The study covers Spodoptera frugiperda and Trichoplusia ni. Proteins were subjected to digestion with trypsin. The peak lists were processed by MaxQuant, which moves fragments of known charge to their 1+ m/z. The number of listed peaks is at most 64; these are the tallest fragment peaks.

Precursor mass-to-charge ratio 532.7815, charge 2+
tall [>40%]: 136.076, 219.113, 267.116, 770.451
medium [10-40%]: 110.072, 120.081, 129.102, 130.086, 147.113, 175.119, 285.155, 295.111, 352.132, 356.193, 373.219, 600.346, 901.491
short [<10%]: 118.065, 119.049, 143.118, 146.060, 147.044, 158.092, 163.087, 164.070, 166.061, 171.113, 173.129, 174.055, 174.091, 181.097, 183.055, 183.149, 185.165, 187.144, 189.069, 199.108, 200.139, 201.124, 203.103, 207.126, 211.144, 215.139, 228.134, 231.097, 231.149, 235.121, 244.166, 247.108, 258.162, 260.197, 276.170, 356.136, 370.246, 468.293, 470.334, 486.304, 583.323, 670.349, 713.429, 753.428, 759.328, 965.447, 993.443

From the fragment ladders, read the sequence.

Neutral precursor mass: 1063.548 Da, from m/z 532.7815 at charge 2+.

y series, read from the C-terminus, starting from water plus a proton (19.018):
y1 175.119: +156.101 = R
y2 276.170: +101.051 = T
y3 373.219: +97.049 = P
y4 486.304: +113.085 = L/I
y5 600.346: +114.042 = N
y6 713.429: +113.083 = L/I
y7 770.451: +57.022 = G
y8 901.491: +131.040 = M
From the last y ion to the whole peptide (MH+): 163.06 = Y

b ladder, read from the N-terminal end, beginning with a proton (1.007):
b2 295.111: +294.104 = a gap that could be F + M(+15.99), or M + Y
b3 352.132: +57.021 = G

The matching peptide is YMGINIPTR; 1063.548 Da is its calculated mass. Note that the steps do not separate L from I.

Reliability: 0.99
Peak identities:
* 136.076 = imm. Y
* 143.118 = internal-GI-CO
* 158.092 = y1-NH3
* 171.113 = internal-GI
* 175.119 = y1
* 181.097 = internal-PT-H2O
* 183.149 = internal-IP-CO
* 189.069 = internal-MG
* 199.108 = internal-PT
* 200.139 = internal-IN-CO
* 211.144 = internal-IP
* 228.134 = internal-IN
* 267.116 = a2
* 276.170 = y2
* 285.155 = internal-GIN
* 295.111 = b2
* 352.132 = b3
* 356.193 = y3-NH3
* 373.219 = y3
* 468.293 = y4-H2O
* 486.304 = y4
* 583.323 = y5-NH3
* 600.346 = y5
* 713.429 = y6
* 753.428 = y7-NH3
* 770.451 = y7
* 901.491 = y8